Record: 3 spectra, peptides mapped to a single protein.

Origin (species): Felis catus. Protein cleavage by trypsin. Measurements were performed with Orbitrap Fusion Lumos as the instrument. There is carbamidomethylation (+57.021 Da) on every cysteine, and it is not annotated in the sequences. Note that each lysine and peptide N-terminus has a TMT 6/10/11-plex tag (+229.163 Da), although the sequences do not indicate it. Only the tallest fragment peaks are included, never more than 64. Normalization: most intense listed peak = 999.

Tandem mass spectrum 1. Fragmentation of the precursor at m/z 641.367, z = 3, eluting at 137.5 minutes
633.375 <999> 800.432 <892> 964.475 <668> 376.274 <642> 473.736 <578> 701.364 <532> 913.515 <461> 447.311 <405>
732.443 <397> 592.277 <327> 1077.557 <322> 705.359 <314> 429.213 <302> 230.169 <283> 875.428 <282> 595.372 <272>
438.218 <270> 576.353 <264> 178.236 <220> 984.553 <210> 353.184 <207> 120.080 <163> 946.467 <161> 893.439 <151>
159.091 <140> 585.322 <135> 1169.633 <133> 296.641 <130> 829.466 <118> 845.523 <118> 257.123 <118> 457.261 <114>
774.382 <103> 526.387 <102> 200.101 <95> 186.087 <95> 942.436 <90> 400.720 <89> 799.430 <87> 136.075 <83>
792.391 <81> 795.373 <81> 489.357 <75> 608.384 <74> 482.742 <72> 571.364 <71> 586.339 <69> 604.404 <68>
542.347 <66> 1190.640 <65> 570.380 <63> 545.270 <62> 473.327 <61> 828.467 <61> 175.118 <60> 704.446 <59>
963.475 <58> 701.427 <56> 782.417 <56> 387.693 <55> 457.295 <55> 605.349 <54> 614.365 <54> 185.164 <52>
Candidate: CMALSTAILVGEAK (almost certain)
Peak annotations:
230.169 → intact tag
376.274 → y1
447.311 → y2
576.353 → y3
592.277 → b3
633.375 → y4
701.427 → y12 2+
705.359 → b4
732.443 → y5
774.382 → b5-H2O
792.391 → b5
845.523 → y6
875.428 → b6-H2O
893.439 → b6
946.467 → b7-H2O
964.475 → b7
1077.557 → b8
1190.640 → b9

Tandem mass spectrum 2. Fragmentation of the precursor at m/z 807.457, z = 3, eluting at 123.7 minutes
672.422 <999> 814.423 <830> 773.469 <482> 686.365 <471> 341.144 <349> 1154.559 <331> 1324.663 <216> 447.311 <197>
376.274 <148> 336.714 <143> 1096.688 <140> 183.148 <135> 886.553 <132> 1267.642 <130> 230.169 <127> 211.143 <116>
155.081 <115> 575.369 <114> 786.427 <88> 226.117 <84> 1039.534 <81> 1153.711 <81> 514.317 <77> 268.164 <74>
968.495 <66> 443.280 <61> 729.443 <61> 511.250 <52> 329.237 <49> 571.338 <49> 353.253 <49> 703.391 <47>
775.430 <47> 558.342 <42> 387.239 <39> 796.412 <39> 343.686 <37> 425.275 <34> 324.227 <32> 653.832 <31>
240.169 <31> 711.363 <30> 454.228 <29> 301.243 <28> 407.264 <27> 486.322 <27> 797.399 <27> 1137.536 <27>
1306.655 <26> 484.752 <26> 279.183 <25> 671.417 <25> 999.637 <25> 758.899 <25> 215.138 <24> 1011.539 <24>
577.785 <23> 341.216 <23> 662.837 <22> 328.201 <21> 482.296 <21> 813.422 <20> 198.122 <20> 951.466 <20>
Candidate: VNAGDQPGADLGPLITPQAK (almost certain)
Peak annotations:
155.081 → int(PG)
183.148 → int(PL-CO)
198.122 → int(QP-CO)
211.143 → int(PL)
215.138 → int(IT)
226.117 → int(QP)
230.169 → intact tag
268.164 → int(LGP)
301.243 → a1
324.227 → int(PLI)
328.201 → y4-NH3 2+
329.237 → b1
336.714 → y4 2+
341.144 → int(DQP)
376.274 → y1
387.239 → y5 2+
425.275 → int(PLIT)
443.280 → b2
447.311 → y2
454.228 → int(PGADL)
486.322 → a3
511.250 → int(PGADLG)
514.317 → b3
558.342 → y3-NH3
571.338 → b4
575.369 → y3
672.422 → y4
686.365 → b5
773.469 → y5
786.427 → a6
796.412 → b6-H2O
797.399 → b6-NH3
814.423 → b6
886.553 → y6
951.466 → b8-NH3
968.495 → b8
999.637 → y7
1011.539 → a9
1039.534 → b9
1096.688 → y8
1137.536 → b10-NH3
1153.711 → y9
1154.559 → b10
1267.642 → b11
1306.655 → b12-H2O
1324.663 → b12

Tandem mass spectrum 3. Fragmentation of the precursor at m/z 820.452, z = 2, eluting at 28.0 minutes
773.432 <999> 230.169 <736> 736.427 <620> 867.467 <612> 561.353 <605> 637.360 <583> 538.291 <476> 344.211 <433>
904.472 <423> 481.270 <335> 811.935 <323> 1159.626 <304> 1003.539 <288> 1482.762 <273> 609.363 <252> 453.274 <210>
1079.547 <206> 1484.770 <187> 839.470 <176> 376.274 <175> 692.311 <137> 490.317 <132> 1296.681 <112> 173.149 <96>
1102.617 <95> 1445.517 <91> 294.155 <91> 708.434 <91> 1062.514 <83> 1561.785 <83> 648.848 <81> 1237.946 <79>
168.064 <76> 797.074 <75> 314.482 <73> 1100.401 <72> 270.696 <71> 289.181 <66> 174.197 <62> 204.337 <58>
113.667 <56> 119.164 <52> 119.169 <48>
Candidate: NHGVVMPDANK (almost certain)
Peak annotations:
230.169 → intact tag
294.155 → int(HGV)
344.211 → b1
376.274 → y1
453.274 → a2
481.270 → b2
490.317 → y2
538.291 → b3
561.353 → y3
609.363 → a4
637.360 → b4
648.848 → y10 2+
708.434 → a5
736.427 → b5
773.432 → y5
811.935 → precursor-NH3 2+
839.470 → a6
867.467 → b6
904.472 → y6
1003.539 → y7
1062.514 → b8-NH3
1079.547 → b8
1102.617 → y8
1159.626 → y9
1296.681 → y10

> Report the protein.
methylmalonate-semialdehyde dehydrogenase (CoA acylating) (ALDH6A1, A0ABI8AAA9).

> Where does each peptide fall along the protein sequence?
NHGVVMPDANK (323-333), CMALSTAILVGEAK (352-365), VNAGDQPGADLGPLITPQAK (380-399).

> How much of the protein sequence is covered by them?
45 of its 570 residues (8%).